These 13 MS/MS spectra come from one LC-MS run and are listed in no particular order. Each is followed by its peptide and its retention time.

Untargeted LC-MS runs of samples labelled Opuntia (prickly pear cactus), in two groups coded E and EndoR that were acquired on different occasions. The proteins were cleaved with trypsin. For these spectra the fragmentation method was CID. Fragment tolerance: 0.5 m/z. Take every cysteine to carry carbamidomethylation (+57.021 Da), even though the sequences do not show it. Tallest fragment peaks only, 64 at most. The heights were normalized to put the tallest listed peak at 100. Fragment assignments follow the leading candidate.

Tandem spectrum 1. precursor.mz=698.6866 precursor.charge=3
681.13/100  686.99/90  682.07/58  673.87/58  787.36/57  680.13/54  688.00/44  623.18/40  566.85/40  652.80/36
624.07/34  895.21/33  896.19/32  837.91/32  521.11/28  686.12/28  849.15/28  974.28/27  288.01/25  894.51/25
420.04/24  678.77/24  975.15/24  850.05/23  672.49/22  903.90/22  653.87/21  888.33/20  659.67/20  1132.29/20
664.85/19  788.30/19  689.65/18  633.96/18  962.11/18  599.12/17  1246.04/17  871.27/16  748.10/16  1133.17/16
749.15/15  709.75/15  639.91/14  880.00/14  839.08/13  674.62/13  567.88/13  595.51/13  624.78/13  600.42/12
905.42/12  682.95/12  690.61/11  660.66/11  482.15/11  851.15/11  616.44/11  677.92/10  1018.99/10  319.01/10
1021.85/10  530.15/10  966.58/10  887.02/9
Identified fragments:
- b12 2+, 673.87
- b14 2+, 787.36
- b11 2+, 623.18
- b10 2+, 566.85
- b15 2+, 837.91
- y5, 521.11
- y8, 849.15
- b18 2+, 974.28
- b2, 288.01
- y4, 420.04
- y17 2+, 903.90
- b8 or b16 2+, 888.33
- b10, 1132.29
- b12-H2O 2+, 664.85
- y7, 748.10
- b10 isotope, 1133.17
- y9 2+, 482.15
- y3, 319.01
Best match: TWVDSLGEMILTNLTTGDK (99%)
Elution time: 100.1 minutes

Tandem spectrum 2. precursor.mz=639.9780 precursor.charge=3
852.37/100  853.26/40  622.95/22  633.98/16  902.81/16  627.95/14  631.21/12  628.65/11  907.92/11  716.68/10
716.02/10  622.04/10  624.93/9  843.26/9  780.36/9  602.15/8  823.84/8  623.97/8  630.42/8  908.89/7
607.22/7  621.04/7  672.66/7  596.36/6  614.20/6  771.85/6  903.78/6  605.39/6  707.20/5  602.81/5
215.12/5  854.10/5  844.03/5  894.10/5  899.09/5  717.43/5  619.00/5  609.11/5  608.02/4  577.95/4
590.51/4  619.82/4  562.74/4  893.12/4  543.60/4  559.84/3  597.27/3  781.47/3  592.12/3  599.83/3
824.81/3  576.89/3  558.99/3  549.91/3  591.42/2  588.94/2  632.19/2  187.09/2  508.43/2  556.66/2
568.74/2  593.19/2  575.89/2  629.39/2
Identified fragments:
- y16 2+, 852.37
- prec-H2O 3+, 633.98
- y17 2+, 902.81
- y13 2+, 716.68
- y14 2+, 780.36
- y15 2+, 823.84
- b2, 215.12
Best match: LTGSQSVQSHSVESDQTK (99%)
Elution time: 21.5 minutes

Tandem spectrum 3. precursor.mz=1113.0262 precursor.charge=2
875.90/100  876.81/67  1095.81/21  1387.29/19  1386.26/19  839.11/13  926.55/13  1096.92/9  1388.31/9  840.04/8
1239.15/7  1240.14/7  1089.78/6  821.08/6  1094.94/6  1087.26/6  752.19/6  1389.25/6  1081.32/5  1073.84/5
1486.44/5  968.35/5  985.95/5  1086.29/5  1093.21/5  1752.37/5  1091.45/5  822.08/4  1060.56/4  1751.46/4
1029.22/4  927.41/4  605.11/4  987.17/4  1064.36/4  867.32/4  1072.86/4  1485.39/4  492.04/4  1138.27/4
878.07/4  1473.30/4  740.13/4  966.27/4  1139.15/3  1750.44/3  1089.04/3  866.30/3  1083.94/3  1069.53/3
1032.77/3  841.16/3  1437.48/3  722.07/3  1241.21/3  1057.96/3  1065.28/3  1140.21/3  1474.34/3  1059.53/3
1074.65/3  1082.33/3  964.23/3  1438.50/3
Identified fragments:
- y17 2+, 875.90
- y13 isotope, 1387.29
- y13, 1386.26
- b8, 839.11
- y18 2+, 926.55
- b8 isotope, 840.04
- b8-H2O, 821.08
- b10, 1087.26
- y7, 752.19
- y10, 1081.32
- b9-H2O, 968.35
- y6, 605.11
- y10-NH3, 1064.36
- y14, 1485.39
- y5, 492.04
- y11, 1138.27
- b14, 1473.30
- b7, 740.13
- y9, 966.27
- y11 isotope, 1139.15
- b7-H2O, 722.07
- y10-NH3 isotope, 1065.28
- b14 isotope, 1474.34
- y10 isotope, 1082.33
Best match: EDETPPAVFTGDTLFIAGCGK (99%)
Elution time: 73.0 minutes

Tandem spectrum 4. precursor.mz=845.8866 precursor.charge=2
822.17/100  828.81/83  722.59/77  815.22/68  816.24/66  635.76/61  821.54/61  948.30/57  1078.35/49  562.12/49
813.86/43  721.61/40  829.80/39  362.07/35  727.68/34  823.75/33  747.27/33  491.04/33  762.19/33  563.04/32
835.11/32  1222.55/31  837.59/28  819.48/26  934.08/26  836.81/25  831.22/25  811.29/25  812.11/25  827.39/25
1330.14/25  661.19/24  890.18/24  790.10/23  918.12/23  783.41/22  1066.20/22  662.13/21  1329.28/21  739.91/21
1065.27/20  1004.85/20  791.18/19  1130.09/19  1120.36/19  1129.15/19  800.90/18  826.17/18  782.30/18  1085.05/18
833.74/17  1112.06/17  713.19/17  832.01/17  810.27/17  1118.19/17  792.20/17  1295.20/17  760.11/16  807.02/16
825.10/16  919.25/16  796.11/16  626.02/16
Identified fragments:
- y5, 562.12
- y12 2+, 721.61
- y3, 362.07
- y4, 491.04
- prec-H2O 2+, 836.81
- y6, 661.19
- y7, 790.10
- y8, 918.12
- b11, 1329.28
- y9, 1065.27
- y8 isotope, 919.25
- b5, 626.02
Best match: TFM[Oxidation]ETFQEVAESQK (99%)
Elution time: 51.3 minutes

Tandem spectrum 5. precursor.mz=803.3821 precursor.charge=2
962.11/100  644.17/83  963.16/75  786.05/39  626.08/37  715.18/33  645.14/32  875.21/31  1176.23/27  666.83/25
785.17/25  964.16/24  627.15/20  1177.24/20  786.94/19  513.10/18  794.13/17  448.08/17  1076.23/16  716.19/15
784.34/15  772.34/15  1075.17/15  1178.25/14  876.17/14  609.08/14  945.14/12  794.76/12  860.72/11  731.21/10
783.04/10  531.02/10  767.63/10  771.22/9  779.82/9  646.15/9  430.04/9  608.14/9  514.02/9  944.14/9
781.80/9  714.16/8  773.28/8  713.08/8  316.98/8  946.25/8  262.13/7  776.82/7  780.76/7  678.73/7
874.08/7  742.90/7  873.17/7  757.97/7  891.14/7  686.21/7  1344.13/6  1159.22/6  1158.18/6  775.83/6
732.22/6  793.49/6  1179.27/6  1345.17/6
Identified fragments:
- y9, 962.11
- y6 or b6, 644.17
- y9 isotope, 963.16
- b6-H2O, 626.08
- y7, 715.18
- y8, 875.21
- b5-H2O, 513.10
- prec-H2O 2+, 794.13
- y4, 448.08
- y7 isotope, 716.19
- y8 isotope, 876.17
- b9-NH3 or y9-NH3, 945.14
- b7, 731.21
- b5, 531.02
- b4, 430.04
- b9-H2O, 944.14
- b7-NH3, 714.16
- b7-H2O, 713.08
- b3, 316.98
- y2, 262.13
- b8-NH3, 874.08
- b8-H2O, 873.17
- b8, 891.14
- b7 isotope, 732.22
Best match: NSDITISCAPVGESR (99%)
Elution time: 38.3 minutes

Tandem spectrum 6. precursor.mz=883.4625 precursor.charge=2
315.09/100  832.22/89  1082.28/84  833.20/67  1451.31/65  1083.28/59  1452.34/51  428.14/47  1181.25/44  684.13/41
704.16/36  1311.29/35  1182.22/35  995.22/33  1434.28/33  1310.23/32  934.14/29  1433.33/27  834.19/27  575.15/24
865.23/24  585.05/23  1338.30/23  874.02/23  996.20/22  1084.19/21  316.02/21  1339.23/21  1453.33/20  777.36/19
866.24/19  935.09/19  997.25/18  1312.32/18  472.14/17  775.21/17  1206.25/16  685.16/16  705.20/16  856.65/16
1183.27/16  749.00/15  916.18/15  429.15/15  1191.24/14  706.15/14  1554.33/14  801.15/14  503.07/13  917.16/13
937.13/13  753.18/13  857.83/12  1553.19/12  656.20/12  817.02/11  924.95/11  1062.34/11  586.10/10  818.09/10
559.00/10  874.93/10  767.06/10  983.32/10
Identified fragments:
- y3, 315.09
- y8, 832.22
- y10, 1082.28
- b13, 1451.31
- y10 isotope, 1083.28
- b13 isotope, 1452.34
- y4, 428.14
- y11, 1181.25
- b6, 684.13
- y6, 704.16
- y11 isotope, 1182.22
- y9, 995.22
- y12, 1310.23
- b8, 934.14
- b13-H2O, 1433.33
- y5, 575.15
- b5, 585.05
- b12, 1338.30
- prec-H2O 2+, 874.02
- y9 isotope, 996.20
- b12 isotope, 1339.23
- y14 2+, 777.36
- b8 isotope, 935.09
- y7, 775.21
- b6 isotope, 685.16
- y6 isotope, 705.20
- b8-H2O, 916.18
- y4 isotope, 429.15
- b11, 1191.24
- b7-H2O, 753.18
- a6, 656.20
- b10, 1062.34
- b5 isotope, 586.10
Best match: VIGWEVSYGAEFLPAK (99%)
Elution time: 73.8 minutes

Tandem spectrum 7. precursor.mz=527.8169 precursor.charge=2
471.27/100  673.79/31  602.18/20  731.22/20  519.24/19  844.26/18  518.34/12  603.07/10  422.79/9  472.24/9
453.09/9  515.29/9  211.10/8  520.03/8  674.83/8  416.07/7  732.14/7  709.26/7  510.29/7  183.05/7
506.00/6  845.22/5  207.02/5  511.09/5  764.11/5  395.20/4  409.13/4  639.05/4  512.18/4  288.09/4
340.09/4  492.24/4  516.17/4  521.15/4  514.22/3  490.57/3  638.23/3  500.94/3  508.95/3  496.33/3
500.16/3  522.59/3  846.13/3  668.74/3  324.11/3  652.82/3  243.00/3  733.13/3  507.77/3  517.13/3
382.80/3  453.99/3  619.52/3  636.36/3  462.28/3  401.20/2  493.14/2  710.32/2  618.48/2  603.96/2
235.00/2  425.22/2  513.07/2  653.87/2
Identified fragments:
- y8 2+, 471.27
- y5, 602.18
- y6, 731.22
- y7, 844.26
- y5 isotope, 603.07
- y7 2+, 422.79
- b4, 453.09
- y4, 515.29
- b2, 211.10
- y3, 416.07
- y6 isotope, 732.14
- a2, 183.05
- y7 isotope, 845.22
- y2, 288.09
- y4 isotope, 516.17
- b3, 324.11
- b4 isotope, 453.99
Best match: LPIESVQLR (99%)
Elution time: 45.6 minutes

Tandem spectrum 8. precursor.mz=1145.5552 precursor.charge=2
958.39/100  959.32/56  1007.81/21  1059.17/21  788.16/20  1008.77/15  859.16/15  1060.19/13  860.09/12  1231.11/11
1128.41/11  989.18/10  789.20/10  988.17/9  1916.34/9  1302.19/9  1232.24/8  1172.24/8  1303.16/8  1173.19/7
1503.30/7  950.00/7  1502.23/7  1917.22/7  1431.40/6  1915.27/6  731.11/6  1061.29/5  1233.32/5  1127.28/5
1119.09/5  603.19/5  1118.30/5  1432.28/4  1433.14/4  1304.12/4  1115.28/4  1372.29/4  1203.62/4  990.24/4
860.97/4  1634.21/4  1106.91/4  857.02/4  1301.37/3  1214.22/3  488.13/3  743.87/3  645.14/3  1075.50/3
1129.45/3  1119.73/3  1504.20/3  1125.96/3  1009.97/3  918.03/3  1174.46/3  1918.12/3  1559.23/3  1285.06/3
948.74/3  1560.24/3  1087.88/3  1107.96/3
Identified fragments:
- y19 2+, 958.39
- y20 2+, 1007.81
- y11, 1059.17
- y8, 788.16
- y9, 859.16
- y11 isotope, 1060.19
- b11, 1231.11
- b9, 989.18
- y10, 988.17
- b12, 1302.19
- b11 isotope, 1232.24
- y12, 1172.24
- b12 isotope, 1303.16
- y12 isotope, 1173.19
- b14 isotope, 1503.30
- b14, 1502.23
- b13, 1431.40
- y7, 731.11
- y5, 603.19
- b10, 1118.30
- b13 isotope, 1432.28
- y14, 1372.29
- b9 isotope, 990.24
- y13, 1301.37
- b11-NH3, 1214.22
- y4, 488.13
- b8, 918.03
- b15, 1559.23
- b15 isotope, 1560.24
Best match: FQVPGEMEAEIAEAGGADSLLR (99%)
Elution time: 78.5 minutes

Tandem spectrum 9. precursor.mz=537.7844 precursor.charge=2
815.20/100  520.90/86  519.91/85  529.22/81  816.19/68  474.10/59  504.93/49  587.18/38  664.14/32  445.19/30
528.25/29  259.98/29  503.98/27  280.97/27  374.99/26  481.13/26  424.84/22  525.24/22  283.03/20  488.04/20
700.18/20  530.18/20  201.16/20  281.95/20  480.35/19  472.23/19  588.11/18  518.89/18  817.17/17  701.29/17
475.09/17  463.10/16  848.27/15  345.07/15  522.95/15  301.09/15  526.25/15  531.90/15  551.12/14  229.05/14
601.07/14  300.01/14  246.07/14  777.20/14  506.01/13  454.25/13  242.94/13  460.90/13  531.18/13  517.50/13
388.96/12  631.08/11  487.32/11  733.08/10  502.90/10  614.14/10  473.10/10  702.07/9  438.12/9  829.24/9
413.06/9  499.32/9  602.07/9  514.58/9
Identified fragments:
- y7, 815.20
- y7 isotope, 816.19
- y4, 474.10
- y5, 587.18
- b2, 259.98
- b3, 374.99
- b4, 488.04
- y8 2+, 472.23
- y5 isotope, 588.11
- y4 isotope, 475.09
- y3, 345.07
- b5, 601.07
- y2, 246.07
- b2-NH3, 242.94
- b7, 829.24
Best match: MQDLLEVAR (99%)
Elution time: 47.6 minutes

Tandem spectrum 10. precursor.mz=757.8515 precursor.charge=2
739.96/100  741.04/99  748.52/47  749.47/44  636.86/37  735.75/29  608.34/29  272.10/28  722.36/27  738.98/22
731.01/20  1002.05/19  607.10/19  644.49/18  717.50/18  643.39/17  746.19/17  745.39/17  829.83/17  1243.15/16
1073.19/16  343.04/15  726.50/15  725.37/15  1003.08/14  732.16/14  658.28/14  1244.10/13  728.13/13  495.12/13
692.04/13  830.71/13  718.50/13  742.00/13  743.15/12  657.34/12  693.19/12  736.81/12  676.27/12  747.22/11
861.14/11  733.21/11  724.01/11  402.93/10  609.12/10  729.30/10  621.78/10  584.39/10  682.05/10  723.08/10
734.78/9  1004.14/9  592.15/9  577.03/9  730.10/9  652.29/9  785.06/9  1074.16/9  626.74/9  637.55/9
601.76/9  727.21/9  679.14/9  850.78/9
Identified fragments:
- prec-H2O 2+, 748.52
- y11 2+, 636.86
- y2, 272.10
- y8, 1002.05
- b11, 1243.15
- y9, 1073.19
- y3, 343.04
- y8 isotope, 1003.08
- b11 isotope, 1244.10
- b5-H2O, 495.12
- y6, 692.04
- b6, 676.27
- y5, 577.03
- y9 isotope, 1074.16
Best match: EIAQAYM[Oxidation]DSFAPR (99%)
Elution time: 43.8 minutes

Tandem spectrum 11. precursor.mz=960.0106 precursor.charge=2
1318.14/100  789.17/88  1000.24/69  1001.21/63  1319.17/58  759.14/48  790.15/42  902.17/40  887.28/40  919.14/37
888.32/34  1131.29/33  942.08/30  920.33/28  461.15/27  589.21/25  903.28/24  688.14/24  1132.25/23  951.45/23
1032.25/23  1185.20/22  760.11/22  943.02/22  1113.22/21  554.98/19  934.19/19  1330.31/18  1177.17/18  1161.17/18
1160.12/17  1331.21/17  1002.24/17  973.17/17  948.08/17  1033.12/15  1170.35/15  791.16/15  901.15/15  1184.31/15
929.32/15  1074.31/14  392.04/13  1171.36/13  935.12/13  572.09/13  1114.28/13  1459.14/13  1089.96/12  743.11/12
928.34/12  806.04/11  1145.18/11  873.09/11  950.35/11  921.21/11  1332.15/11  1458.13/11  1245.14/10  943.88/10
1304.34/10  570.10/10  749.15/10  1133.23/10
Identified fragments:
- y10, 1000.24
- y8, 759.14
- y9, 887.28
- b8, 919.14
- y5, 461.15
- y6, 589.21
- y7, 688.14
- b9, 1032.25
- y8 isotope, 760.11
- y11, 1113.22
- b12, 1330.31
- b12 isotope, 1331.21
- b9 isotope, 1033.12
- y12, 1170.35
- b8-H2O, 901.15
- b3, 392.04
- y12 isotope, 1171.36
- y6-NH3, 572.09
- y11 isotope, 1114.28
- b7, 806.04
- b6, 749.15
Best match: IYDLDEGILQAVQGSGIK (99%)
Elution time: 78.0 minutes

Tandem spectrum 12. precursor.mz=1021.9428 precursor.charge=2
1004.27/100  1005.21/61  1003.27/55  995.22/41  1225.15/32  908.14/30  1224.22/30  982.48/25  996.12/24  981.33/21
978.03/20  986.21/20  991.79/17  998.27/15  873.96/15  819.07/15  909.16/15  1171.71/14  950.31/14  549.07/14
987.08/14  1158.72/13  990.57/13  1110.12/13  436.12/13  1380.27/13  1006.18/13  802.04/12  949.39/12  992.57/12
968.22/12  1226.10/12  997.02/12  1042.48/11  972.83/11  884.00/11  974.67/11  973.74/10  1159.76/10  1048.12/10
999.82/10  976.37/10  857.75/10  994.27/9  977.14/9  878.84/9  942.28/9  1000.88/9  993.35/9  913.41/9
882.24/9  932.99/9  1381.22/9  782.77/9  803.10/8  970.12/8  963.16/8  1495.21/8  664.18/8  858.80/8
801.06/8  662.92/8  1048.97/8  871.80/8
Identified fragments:
- y9, 995.22
- y8, 908.14
- y11, 1224.22
- y9 isotope, 996.12
- b9, 819.07
- y8 isotope, 909.16
- y5, 549.07
- y10, 1110.12
- y4, 436.12
- y13, 1380.27
- b9-NH3, 802.04
- b11, 1048.12
- b10, 932.99
- y13 isotope, 1381.22
- y6, 664.18
- b9-H2O, 801.06
- b7, 662.92
- b11 isotope, 1048.97
Best match: SGNSSDDGVNDSPFDITSTK (99%)
Elution time: 47.9 minutes

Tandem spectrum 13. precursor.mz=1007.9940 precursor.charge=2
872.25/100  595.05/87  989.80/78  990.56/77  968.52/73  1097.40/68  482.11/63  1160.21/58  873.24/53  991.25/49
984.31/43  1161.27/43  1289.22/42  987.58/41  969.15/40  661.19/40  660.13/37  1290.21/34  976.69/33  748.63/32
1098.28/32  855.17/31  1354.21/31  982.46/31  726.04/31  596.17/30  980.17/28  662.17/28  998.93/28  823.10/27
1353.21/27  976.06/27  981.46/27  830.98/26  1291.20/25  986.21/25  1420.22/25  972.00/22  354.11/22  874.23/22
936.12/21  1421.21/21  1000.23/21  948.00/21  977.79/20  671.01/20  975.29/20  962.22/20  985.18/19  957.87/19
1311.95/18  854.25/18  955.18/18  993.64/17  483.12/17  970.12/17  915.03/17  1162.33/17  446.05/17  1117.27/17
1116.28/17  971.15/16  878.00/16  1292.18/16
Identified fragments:
- y8, 872.25
- b5, 595.05
- b4, 482.11
- y10, 1160.21
- y8 isotope, 873.24
- y10 isotope, 1161.27
- y11, 1289.22
- y11 isotope, 1290.21
- b7, 855.17
- b6, 726.04
- b5 isotope, 596.17
- prec-H2O 2+, 998.93
- y12, 1420.22
- b3, 354.11
- y12 isotope, 1421.21
- y9, 1000.23
- y8-H2O, 854.25
- b4 isotope, 483.12
- y4, 446.05
Best match: [Gln->pyro-Glu]-QIEQLMECKPLSEAEVK (99%)
Elution time: 67.1 minutes